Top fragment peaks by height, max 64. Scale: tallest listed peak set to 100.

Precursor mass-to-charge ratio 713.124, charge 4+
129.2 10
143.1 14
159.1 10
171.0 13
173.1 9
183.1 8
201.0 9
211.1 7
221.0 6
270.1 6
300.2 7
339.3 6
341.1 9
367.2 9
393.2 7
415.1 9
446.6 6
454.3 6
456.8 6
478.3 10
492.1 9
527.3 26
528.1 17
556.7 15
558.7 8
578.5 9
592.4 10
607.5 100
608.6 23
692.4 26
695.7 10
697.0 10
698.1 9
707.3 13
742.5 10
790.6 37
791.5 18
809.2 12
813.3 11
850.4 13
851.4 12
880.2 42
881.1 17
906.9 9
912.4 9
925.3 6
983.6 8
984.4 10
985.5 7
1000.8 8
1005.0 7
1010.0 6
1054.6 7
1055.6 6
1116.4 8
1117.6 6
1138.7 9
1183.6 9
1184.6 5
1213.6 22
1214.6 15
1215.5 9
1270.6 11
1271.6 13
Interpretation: GLEVERWLAESPVGLPPEEEDKLTR
Reliability: almost certain, 99%
Molecular formula: C126H201N33O42
Share of listed intensity explained: 43%
Backbone bonds with an ion: 9 of 24
From protein: Microtubule-associated protein 1A (Map1a, Q9QYR6)
Position in protein: 1737-1761
Observed mass: 2848.467 Da
Explained peaks: 1116.4 y(9), 558.7 y(9)++, 1213.6 y(10), 607.5 y(10)++, 692.4 y(12)++, 790.6 y(14)++, 171.0 b(2), 300.2 b(3), 983.6 b(8), 492.1 b(8)++, 1054.6 b(9), 1183.6 b(10), 592.4 b(10)++, 1270.6 b(11), 906.9 b(17)-H2O++, 143.1 a(2), 528.1 b(5) or b(9)++, 159.1 imm. W, 1055.6 b(9) isotope, 1184.6 b(10) isotope, 1214.6 y(10) isotope

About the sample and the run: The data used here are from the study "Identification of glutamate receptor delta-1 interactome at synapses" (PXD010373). Sample origin: Mus musculus. Enzyme: trypsin. Fragmentation was carried out by HCD, with Orbitrap Fusion Lumos as the instrument. Fragments were measured at unit resolution, so match them within 0.5 m/z.